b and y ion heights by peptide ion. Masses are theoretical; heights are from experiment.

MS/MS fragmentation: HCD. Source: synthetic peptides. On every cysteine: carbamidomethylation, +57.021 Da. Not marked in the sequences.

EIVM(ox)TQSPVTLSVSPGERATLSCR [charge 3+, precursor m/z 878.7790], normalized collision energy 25
175.119 2 y1
243.134 22 b2
342.202 12 b3
489.238 10 b4
573.788 10 y10++
590.285 4 b5
617.304 13 y11++
636.313 2 y5
710.354 23 y13++
718.344 4 b6
766.896 7 y14++
805.376 5 b7
817.420 18 y15++
866.954 2 y16++
915.481 100 y17++
958.997 94 y18++
1023.026 43 y19++
1073.550 69 y20++
1147.067 31 y21++
1196.602 8 y22++

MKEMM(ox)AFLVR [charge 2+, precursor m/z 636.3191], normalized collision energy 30
175.119 27 y1
260.143 38 b2
274.187 9 y2
387.271 10 y3
389.185 35 b3
520.226 4 b4
534.340 9 y4
570.799 61 y9++
605.377 24 y5
752.412 21 y6
883.453 46 y7
998.451 3 b8
1012.495 100 y8
1140.590 4 y9

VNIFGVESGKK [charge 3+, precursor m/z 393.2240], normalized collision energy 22
147.113 5 y1
210.134 5 y4++
214.119 64 b2
274.656 5 y5++
275.208 1 y2
324.190 5 y6++
327.203 9 b3
332.229 5 y3
352.701 46 y7++
419.261 29 y4
426.235 100 y8++
474.271 2 b4
482.777 90 y9++
531.293 64 b5
539.798 96 y10++
548.304 41 y5
630.361 3 b6
647.372 7 y6
704.394 68 y7
759.404 1 b7
851.462 60 y8

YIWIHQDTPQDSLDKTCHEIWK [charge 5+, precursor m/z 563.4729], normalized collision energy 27
147.113 12 y1
277.155 42 b2
333.192 17 y2
446.276 8 y3
463.234 7 b3
472.903 13 y11+++
511.245 8 y12+++
529.259 13 b8++
551.279 15 y8++
586.282 97 y14+++
608.793 35 y9++
619.965 7 y15+++
665.335 44 y10++
708.851 56 y11++
746.680 14 y18+++
747.013 21 b18+++
766.364 100 y12++
784.374 10 y19+++
830.393 21 y13++
846.401 10 y20+++
878.920 41 y14++
1057.510 8 b8

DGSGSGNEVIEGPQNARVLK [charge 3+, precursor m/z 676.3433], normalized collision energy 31
147.113 32 y1
173.056 72 b2
260.088 36 b3
260.197 16 y2
317.109 10 b4
359.265 4 y3
404.141 11 b5
463.283 29 y8++
491.793 71 y9++
515.366 5 y4
556.315 57 y10++
586.404 10 y5
612.857 90 y11++
662.391 76 y12++
700.446 14 y6
704.248 5 b8
726.912 43 y13++
783.934 28 y14++
812.444 100 y15++
855.960 60 y16++
884.471 99 y17++
925.558 27 y8
927.987 28 y18++
982.579 64 y9
1111.622 48 y10
1224.706 25 y11

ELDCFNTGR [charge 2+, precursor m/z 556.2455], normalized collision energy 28
175.119 5 y1
232.140 21 y2
243.134 12 b2
297.653 1 y5++
333.188 32 y3
358.161 3 b3
377.669 18 y6++
435.182 8 y7++
447.231 76 y4
491.724 4 y8++
518.192 1 b4
594.299 85 y5
665.260 1 b5
754.330 50 y6
869.357 100 y7
880.351 1 b7
982.441 2 y8

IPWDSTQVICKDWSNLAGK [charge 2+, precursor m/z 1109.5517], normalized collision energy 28
147.113 11 y1
204.134 42 y2
211.144 38 b2
275.171 81 y3
388.255 54 y4
397.223 17 b3
502.298 22 y5
512.250 50 b4
589.330 49 y6
599.282 15 b5
700.330 18 b6
775.410 81 y7
815.390 15 b13++
828.389 25 b7
853.930 17 y15++
890.437 43 y8
911.444 16 y16++
927.457 100 b8
1040.541 57 b9
1178.562 58 y10
1291.646 79 y11
1390.715 25 y12

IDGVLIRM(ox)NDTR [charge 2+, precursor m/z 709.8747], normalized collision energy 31
175.119 6 y1
229.118 2 b2
276.167 100 y2
286.140 3 b3
385.208 3 b4
498.292 1 b5
595.819 31 y10++
767.477 1 b7
1143.583 25 b10
1244.630 1 b11